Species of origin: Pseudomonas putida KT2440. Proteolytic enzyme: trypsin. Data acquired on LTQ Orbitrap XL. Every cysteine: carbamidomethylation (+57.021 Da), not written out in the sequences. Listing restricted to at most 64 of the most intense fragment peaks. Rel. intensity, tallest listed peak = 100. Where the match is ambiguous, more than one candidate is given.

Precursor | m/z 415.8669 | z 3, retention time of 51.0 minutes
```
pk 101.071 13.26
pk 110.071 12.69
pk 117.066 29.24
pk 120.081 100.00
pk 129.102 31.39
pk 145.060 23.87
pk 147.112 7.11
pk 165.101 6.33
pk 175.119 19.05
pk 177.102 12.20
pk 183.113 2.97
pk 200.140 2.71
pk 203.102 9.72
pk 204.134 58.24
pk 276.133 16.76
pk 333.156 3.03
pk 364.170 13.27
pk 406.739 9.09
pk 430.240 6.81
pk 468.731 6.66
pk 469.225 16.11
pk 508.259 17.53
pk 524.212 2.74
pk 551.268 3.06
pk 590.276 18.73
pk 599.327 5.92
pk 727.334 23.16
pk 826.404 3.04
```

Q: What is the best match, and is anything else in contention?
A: SGFQVHAEADGK [high, 99%]

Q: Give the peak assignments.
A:
101.071 → Imm-Q
110.071 → Imm-H
117.066 → a2+
120.081 → Imm-F
129.102 → y1-H2O+
145.060 → b2+
147.112 → y1+
204.134 → y2+
276.133 → internal FQ
333.156 → internal GFQ
364.170 → y7++
468.731 → y9-H2O++
469.225 → y9-NH3++
551.268 → y10++
590.276 → y6+
727.334 → y7+
826.404 → y8+